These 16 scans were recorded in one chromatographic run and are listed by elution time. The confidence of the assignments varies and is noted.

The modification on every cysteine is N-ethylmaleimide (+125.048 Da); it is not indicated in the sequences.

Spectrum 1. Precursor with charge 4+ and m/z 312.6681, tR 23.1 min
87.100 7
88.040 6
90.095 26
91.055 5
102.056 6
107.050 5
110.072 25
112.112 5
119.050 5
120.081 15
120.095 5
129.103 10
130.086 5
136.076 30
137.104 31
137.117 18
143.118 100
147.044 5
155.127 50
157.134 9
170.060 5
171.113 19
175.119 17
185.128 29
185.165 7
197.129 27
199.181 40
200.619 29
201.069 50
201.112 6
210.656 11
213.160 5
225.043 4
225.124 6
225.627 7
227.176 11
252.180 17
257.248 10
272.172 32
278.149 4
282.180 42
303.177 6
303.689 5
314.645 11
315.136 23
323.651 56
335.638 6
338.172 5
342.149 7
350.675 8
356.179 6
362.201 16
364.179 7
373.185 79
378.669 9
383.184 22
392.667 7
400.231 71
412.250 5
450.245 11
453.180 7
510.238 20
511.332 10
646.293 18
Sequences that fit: no reliable match

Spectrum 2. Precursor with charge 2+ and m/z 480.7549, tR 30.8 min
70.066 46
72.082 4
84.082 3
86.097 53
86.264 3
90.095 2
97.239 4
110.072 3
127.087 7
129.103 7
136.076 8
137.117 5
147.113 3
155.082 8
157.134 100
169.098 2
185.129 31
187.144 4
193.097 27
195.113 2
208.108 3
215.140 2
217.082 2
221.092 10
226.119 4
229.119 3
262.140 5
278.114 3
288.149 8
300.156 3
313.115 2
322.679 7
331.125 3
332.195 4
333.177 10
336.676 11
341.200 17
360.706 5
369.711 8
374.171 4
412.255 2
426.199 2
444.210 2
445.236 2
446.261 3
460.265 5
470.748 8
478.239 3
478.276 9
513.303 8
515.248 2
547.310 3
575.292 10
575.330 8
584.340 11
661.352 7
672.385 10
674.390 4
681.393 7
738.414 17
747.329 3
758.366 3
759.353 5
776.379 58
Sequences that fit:
1. AIN(deam)NTIADK - 0.99
What each peak is:
84.082  imm. K-NH3
86.097  imm. L/I
129.103  y1-H2O
147.113  y1
157.134  a2
185.129  b2
187.144  internal TI-CO
215.140  internal TI
229.119  internal IN(deam)
262.140  y2
300.156  b3
313.115  internal N(deam)NT-H2O
331.125  internal N(deam)NT
333.177  y3
444.210  internal IN(deam)NT
445.236  y8++
446.261  y4
515.248  b5
547.310  y5
661.352  y6
758.366  y7-H2O
759.353  y7-NH3
776.379  y7

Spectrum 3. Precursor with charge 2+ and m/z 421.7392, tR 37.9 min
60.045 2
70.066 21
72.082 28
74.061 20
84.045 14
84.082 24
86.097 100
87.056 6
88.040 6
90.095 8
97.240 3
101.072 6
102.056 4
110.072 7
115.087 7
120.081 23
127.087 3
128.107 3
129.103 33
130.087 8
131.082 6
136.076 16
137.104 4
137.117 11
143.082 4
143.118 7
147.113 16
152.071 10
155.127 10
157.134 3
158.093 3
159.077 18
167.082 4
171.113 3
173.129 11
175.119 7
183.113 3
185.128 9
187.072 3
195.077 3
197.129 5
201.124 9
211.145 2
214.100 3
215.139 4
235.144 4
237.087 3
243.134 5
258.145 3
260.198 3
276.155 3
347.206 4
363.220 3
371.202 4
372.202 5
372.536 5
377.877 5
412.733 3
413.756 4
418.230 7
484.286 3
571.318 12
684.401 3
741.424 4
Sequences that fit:
1. TGLSLSEK(+8) - 0.90
What each peak is:
60.045  imm. S
74.061  a1
84.045  imm. E-H2O
86.097  imm. L/I
102.056  imm. E
131.082  a2
137.117  y1-H2O
155.127  y1
159.077  b2
258.145  internal GLS
371.202  y3
412.733  p-H2O++
484.286  y4
571.318  y5
684.401  y6
741.424  y7

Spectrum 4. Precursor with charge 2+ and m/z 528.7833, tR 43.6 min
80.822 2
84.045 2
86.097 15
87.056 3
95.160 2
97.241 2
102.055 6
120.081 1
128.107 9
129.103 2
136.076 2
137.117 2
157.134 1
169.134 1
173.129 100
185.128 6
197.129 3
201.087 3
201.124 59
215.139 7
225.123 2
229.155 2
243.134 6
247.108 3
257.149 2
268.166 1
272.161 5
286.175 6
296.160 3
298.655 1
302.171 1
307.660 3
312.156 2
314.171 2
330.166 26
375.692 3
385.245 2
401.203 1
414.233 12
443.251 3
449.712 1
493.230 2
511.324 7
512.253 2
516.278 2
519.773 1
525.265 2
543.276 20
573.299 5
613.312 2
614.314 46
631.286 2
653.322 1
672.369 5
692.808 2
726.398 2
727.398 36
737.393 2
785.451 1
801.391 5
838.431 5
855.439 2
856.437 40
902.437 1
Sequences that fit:
1. SLELAEQTR(+10) - 0.99
What each peak is:
84.045  imm. E-H2O
86.097  imm. L/I
102.055  imm. E
173.129  a2
185.128  y1
201.087  internal AE
201.124  b2
215.139  internal LE-CO
225.123  internal LE-H2O
243.134  internal LE
268.166  y2-H2O
286.175  y2
296.160  internal ELA-H2O
298.655  y5-H2O++
302.171  a3
307.660  y5++
312.156  b3-H2O
314.171  internal ELA
330.166  b3
414.233  y3
443.251  b4
519.773  p-H2O++
525.265  y4-H2O
543.276  y4
614.314  y5
727.398  y6
838.431  y7-H2O
856.437  y7

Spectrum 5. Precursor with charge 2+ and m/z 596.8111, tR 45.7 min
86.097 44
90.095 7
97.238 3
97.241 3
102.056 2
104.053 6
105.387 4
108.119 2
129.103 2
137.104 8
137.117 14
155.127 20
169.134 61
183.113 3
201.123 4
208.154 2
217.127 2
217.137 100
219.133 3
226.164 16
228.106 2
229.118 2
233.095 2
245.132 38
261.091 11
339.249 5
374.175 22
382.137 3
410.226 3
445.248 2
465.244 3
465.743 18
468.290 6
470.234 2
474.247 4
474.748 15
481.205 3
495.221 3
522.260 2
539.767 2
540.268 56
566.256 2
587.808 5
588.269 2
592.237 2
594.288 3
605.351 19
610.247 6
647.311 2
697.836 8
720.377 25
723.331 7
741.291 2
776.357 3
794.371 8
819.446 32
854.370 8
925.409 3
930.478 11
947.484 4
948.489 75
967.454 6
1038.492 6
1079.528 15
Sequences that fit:
1. LMEVDHEIAK(+8) - 0.99
What each peak is:
86.097  imm. L/I
102.056  imm. E
104.053  imm. M
137.117  y1-H2O
155.127  y1
201.123  internal EV-CO
208.154  y2-H2O
217.137  a2
226.164  y2
229.118  internal EV
233.095  internal ME-CO
245.132  b2
261.091  internal ME
339.249  y3
374.175  b3
382.137  internal DHE
410.226  y7++
465.743  y8-H2O++
468.290  y4
474.748  y8++
481.205  internal EVDH
495.221  internal DHEI
540.268  y9++
587.808  p-H2O++
588.269  b5
605.351  y5
720.377  y6
819.446  y7
854.370  b7
930.478  y8-H2O
948.489  y8
967.454  b8
1038.492  b9
1079.528  y9

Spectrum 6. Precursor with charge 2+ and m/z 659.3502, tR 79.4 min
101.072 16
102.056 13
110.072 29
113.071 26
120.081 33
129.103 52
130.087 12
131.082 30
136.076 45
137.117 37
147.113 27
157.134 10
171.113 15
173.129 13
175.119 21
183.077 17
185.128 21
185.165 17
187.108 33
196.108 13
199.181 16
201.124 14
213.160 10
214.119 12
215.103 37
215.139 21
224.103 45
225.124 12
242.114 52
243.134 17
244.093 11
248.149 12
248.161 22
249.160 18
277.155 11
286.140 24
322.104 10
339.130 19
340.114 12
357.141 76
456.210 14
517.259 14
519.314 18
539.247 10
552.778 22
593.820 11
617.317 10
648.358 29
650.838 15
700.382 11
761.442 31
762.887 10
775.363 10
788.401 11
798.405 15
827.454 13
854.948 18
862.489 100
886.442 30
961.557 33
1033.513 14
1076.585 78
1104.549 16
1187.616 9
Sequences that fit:
1. (ac)-AQDVTLESAITK - 0.80
What each peak is:
101.072  imm. Q
102.056  imm. E
129.103  y1-H2O
130.087  y1-NH3
147.113  y1
157.134  internal AI-CO
173.129  internal VT-CO
185.128  internal AI
187.108  internal DV-CO
201.124  internal VT
214.119  a2
215.103  internal DV
215.139  internal TL
224.103  b2-H2O
225.124  internal LE-H2O
242.114  b2
243.134  internal LE
244.093  internal QD
248.161  y2
339.130  b3-H2O
340.114  b3-NH3
357.141  b3
456.210  b4
519.314  y5
539.247  b5-H2O
593.820  y11-H2O++
648.358  y6
650.838  p-NH3++
761.442  y7
862.489  y8
961.557  y9
1076.585  y10
1187.616  y11-NH3

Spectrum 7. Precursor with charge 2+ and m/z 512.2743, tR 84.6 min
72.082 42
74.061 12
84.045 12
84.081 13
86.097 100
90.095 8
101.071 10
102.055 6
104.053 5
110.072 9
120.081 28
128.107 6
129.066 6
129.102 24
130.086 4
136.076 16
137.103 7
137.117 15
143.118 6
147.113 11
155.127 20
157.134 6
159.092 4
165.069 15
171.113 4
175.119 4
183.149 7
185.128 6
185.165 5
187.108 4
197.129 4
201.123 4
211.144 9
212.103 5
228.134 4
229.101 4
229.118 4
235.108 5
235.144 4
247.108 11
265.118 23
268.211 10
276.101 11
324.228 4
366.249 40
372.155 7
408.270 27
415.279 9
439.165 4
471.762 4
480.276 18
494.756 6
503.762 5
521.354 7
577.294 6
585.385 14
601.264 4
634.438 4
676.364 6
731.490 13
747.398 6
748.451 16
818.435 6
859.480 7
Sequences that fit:
1. M(ox)QYGLFLK(+8) - 0.98
What each peak is:
84.045  imm. Q-NH3
86.097  imm. L/I
101.071  imm. Q
104.053  imm. M
120.081  imm. F
136.076  imm. Y
137.117  y1-H2O
155.127  y1
212.103  b2-CH4SO
268.211  y2
276.101  b2
415.279  y3
439.165  b3
480.276  p-CH4SO++
503.762  p-NH3++
585.385  y5
748.451  y6
859.480  y7-NH3

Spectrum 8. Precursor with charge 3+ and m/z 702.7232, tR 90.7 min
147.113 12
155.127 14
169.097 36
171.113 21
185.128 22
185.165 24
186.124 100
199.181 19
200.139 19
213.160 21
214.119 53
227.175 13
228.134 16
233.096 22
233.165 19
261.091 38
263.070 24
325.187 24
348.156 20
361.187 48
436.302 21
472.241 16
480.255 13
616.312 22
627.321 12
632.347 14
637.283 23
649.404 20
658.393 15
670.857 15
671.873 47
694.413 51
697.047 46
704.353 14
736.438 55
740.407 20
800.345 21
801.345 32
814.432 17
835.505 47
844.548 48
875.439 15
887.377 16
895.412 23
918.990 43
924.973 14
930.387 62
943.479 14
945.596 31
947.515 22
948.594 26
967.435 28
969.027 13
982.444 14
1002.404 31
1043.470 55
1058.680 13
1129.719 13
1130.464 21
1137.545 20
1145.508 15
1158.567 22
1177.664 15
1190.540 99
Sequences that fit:
1. (ac)-KVTGGSLEESQLVSGVAFKK - 0.35
What each peak is:
147.113  y1
171.113  b1
228.134  internal GVA
472.241  b9++
627.321  b12-H2O++
649.404  y6
697.047  p-NH3+++
736.438  y7
814.432  b8
835.505  y8
918.990  y18++
943.479  b9
948.594  y9
1158.567  b11

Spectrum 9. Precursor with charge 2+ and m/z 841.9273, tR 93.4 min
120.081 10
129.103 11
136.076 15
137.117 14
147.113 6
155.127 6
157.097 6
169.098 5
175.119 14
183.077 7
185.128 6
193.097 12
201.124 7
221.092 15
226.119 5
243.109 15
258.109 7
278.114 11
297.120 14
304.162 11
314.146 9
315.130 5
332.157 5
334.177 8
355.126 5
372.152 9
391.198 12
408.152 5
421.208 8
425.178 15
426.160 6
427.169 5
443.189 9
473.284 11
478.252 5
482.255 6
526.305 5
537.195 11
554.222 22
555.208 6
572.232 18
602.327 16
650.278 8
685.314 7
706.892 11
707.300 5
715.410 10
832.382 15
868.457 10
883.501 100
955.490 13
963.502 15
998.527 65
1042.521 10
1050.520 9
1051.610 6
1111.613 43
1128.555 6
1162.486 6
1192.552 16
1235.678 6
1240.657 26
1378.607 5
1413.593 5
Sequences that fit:
1. EANQEIN(deam)PALENLAR - 0.99
What each peak is:
169.098  internal PA
175.119  y1
183.077  b2-H2O
185.128  internal AL
243.109  internal NQ
258.109  internal QE
297.120  b3-H2O
314.146  internal ANQ
315.130  b3
372.152  internal NQE
425.178  b4-H2O
426.160  b4-NH3
443.189  b4
473.284  y4
554.222  b5-H2O
555.208  b5-NH3
572.232  b5
602.327  y5
685.314  b6
715.410  y6
883.501  y8
998.527  y9
1111.613  y10
1192.552  b11-H2O
1240.657  y11

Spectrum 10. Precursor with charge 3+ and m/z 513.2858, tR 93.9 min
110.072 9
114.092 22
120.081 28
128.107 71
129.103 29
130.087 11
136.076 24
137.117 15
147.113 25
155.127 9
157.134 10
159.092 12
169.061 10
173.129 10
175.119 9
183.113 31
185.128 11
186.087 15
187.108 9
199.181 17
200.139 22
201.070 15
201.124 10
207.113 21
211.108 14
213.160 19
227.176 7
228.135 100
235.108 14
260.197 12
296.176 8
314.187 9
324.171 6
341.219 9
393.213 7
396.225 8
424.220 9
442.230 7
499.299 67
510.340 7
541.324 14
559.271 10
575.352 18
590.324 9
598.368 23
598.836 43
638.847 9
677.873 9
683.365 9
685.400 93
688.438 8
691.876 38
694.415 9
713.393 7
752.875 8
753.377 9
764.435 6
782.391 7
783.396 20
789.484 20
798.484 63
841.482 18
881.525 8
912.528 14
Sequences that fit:
1. (ac)-IWDTVNKEHLLK - 0.85
What each peak is:
110.072  imm. H
128.107  a1
129.103  y1-H2O
130.087  y1-NH3
147.113  y1
159.092  imm. W
260.197  y2
314.187  a2
324.171  b2-H2O
510.340  y4
541.324  y9++
590.324  y10-NH3++
598.836  y10++
683.365  y11-NH3++
691.876  y11++
881.525  y7

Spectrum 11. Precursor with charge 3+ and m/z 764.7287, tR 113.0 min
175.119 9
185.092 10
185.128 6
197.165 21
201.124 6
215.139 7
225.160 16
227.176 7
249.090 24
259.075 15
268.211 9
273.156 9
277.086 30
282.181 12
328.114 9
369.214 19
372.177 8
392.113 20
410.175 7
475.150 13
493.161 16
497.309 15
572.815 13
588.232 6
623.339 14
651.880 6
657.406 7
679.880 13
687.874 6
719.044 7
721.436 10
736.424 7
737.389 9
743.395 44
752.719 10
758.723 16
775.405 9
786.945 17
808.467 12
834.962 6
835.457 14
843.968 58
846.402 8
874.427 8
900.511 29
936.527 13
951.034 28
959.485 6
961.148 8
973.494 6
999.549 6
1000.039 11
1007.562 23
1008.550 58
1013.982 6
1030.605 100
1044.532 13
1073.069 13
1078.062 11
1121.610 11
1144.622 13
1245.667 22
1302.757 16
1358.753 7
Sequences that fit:
1. M(ox)EDTINTLITHAQSPNELIK(+8) - 0.99
What each peak is:
185.092  internal SP
215.139  internal TI
227.176  internal LI
249.090  a2
259.075  b2-H2O
268.211  y2
277.086  b2
328.114  b3-CH4SO
392.113  b3
475.150  b4-H2O
493.161  b4
572.815  y10++
588.232  b5-H2O
623.339  y11++
679.880  y12++
721.436  y6
736.424  y13++
743.395  p-CH4SO+++
758.723  p-H2O+++
786.945  y14++
808.467  y7
834.962  y15-H2O++
835.457  y15-NH3++
843.968  y15++
900.511  y16++
936.527  y8
951.034  y17++
999.549  y18-H2O++
1000.039  y18-NH3++
1007.562  y9
1008.550  y18++
1073.069  y19++
1144.622  y10
1245.667  y11
1358.753  y12

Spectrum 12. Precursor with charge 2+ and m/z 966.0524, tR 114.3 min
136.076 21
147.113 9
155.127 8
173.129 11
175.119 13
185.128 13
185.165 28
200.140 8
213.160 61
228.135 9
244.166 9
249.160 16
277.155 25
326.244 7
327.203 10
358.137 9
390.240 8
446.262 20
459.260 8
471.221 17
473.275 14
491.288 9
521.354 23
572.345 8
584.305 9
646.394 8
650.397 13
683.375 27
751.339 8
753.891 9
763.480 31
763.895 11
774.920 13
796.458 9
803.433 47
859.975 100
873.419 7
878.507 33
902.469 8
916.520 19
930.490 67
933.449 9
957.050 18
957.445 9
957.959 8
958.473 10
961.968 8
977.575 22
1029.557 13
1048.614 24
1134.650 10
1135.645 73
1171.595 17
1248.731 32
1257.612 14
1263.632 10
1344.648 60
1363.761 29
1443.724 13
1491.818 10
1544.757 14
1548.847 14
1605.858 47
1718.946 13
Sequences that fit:
1. VLIGGQDISAVDLESLR(+10)K(+8) - 0.99
What each peak is:
155.127  y1
185.165  a2
213.160  b2
228.135  internal IGG
326.244  b3
358.137  internal GGQD
521.354  y4
650.397  y5
683.375  b7
763.480  y6
774.920  y14++
796.458  b8
803.433  y15++
859.975  y16++
878.507  y7
916.520  y17++
957.050  p-H2O++
977.575  y8
1048.614  y9
1135.645  y10
1248.731  y11
1363.761  y12
1491.818  y13
1548.847  y14
1605.858  y15
1718.946  y16

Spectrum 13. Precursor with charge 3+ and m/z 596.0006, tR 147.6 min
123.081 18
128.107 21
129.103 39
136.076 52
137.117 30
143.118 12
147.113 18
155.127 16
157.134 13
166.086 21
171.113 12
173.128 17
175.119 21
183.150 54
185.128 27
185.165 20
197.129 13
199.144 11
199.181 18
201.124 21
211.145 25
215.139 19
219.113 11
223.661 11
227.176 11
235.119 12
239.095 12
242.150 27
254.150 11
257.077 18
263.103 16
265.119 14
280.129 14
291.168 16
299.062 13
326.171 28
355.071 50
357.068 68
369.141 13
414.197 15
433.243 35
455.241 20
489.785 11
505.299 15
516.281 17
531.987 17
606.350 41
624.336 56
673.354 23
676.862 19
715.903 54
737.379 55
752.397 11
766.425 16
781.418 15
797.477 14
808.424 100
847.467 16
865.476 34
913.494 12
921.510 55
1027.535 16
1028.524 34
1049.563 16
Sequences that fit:
1. (ac)-NKEPLIQIAMTTLGSK - 0.80
What each peak is:
129.103  y1-H2O
147.113  y1
291.168  y3
414.197  b3
433.243  b7++
489.785  b8++
505.299  y5
516.281  y10-H2O++
606.350  y6
624.336  b5
737.379  y7
808.424  y8
847.467  b7-H2O
865.476  b7
921.510  y9
1049.563  y10

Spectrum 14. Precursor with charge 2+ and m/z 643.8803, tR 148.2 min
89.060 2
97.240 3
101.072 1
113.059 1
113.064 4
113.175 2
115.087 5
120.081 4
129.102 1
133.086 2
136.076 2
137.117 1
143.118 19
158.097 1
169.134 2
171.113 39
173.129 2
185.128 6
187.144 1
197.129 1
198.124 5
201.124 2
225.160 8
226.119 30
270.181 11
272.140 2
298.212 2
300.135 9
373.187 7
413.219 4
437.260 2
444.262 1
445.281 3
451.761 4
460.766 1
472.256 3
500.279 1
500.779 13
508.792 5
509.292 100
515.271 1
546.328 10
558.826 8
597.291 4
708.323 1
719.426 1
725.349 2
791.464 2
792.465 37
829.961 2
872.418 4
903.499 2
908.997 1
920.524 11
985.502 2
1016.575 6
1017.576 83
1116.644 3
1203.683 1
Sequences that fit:
1. GIVPQFVTFLR(+10) - 0.99
What each peak is:
101.072  imm. Q
120.081  imm. F
143.118  a2
169.134  internal VP-CO
171.113  b2
173.129  internal VT-CO
185.128  y1
197.129  internal VP
198.124  internal PQ-CO
201.124  internal VT
226.119  internal PQ
270.181  b3
298.212  y2
373.187  internal PQF
445.281  y3
451.761  y7-H2O++
460.766  y7++
472.256  internal VPQF
500.779  y8-NH3++
509.292  y8++
546.328  y4
558.826  y9++
792.465  y6
903.499  y7-NH3
920.524  y7
1017.576  y8
1116.644  y9

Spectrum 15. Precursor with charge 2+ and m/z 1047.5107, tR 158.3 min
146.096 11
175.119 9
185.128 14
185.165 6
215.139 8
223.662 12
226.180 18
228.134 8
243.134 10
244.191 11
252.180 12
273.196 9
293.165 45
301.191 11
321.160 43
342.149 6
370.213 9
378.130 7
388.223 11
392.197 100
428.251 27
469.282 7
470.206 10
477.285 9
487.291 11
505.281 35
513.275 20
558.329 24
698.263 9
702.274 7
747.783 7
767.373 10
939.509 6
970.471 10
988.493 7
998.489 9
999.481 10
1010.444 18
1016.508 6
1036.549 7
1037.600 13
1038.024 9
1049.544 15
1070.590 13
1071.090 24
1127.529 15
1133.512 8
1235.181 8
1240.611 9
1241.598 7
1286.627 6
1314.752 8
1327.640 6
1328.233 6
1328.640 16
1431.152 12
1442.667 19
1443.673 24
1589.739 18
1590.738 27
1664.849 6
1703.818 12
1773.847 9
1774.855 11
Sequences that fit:
1. CIQCLQALFTFM(ox)PPSK via the M+1 peak - 0.50
What each peak is:
342.149  b2
428.251  y4
470.206  b3
698.263  b4
970.471  y8
1010.444  b7

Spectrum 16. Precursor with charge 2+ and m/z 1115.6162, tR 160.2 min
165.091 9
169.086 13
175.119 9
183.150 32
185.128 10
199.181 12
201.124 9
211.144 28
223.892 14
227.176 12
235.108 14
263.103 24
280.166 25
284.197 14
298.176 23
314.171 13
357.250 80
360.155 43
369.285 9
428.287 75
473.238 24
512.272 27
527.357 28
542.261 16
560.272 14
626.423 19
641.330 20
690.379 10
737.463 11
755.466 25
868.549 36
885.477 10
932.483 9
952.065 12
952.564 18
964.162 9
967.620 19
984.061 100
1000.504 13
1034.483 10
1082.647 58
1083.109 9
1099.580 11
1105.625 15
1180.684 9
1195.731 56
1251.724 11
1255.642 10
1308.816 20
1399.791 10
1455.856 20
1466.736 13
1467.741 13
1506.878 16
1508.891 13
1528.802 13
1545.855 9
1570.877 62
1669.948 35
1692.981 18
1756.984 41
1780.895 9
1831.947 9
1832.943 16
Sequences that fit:
1. DFPLSVDM(ox)LLDVLEVVAPLK via the M+1 peak - 0.99
What each peak is:
183.150  internal PL-CO
199.181  internal LL-CO
201.124  internal LS
211.144  internal PL
227.176  internal LL
235.108  a2
263.103  b2
280.166  internal PLS-H2O
298.176  internal PLS
357.250  y3
360.155  b3
428.287  y4
473.238  b4
512.272  internal PLSVD
527.357  y5
542.261  b5-H2O
560.272  b5
626.423  y6
641.330  b6-H2O
737.463  y7-H2O
755.466  y7
868.549  y8
952.065  y18-CH4SO++
952.564  y18-CH4SO++ iso1
967.620  y9
984.061  y18++
1034.483  b9
1082.647  y10
1083.109  p-CH4SO++
1195.731  y11
1308.816  y12
1455.856  y13
1506.878  y14-CH4SO
1570.877  y14
1669.948  y15
1692.981  y16-CH4SO
1756.984  y16

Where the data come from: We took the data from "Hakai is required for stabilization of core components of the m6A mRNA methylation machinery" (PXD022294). Derived from Drosophila melanogaster. Sample details: strain: S2R+; material: cells; silac mix: Hakai knockdown (heavy) vs lacZ control knockdown (light), forward. Digestion: trypsin. MS/MS on Q Exactive Plus, fragmentation by HCD.